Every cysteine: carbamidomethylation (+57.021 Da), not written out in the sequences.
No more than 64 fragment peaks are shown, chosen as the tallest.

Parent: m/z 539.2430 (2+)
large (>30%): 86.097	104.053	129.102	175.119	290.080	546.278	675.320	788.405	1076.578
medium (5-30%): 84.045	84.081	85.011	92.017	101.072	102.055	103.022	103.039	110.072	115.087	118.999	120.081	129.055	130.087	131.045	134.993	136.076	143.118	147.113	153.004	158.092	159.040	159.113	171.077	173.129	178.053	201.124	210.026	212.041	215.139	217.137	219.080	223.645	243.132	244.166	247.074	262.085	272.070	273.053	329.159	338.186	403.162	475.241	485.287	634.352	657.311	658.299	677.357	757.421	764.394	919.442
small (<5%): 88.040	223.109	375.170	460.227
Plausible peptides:
1) [+43.0058]-DMIEAHYR [0.85]
Elemental formula: C45H68N14O15S | Theoretical neutral mass: 1076.4709 Da | Mass error: +0.5 ppm | Share of listed intensity explained: 61% | Backbone bonds with an ion: 7 of 7 | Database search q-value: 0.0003 | Source protein: Glutamine synthetase (GLN1, P32288) | Taxon: Saccharomyces cerevisiae
Marked peaks: 175.119 is y1 +R | 338.186 is y2 +Y | 475.241 is y3 +H | 546.278 is y4 +A | 675.320 is y5 +E | 788.405 is y6 +I | 919.442 is y7 +M | 460.227 is y7++ | 159.040 is b1 +[+43.0058]-D | 290.080 is b2 +M | 403.162 is b3 +I | 158.092 is y1-NH3 | 657.311 is y5-H2O | 658.299 is y5-NH3 | 329.159 is y5-H2O++ | 272.070 is b2-H2O | 131.045 is a1 | 262.085 is a2 | 375.170 is a3 | 215.139 is IE-CO internal | 243.132 is IE internal | 84.045 is Imm-E-H2O | 86.097 is Imm-L/I | 88.040 is Imm-D | 102.055 is Imm-E | 104.053 is Imm-M | 110.072 is Imm-H | 136.076 is Imm-Y

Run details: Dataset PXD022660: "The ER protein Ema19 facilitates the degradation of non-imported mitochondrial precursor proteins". The study's record names Chlamydomonas reinhardtii and Saccharomyces cerevisiae. Protease used: trypsin. Mass spectrometer used: Q Exactive HF. Charge deconvolution was applied to those fragments whose charge was readable.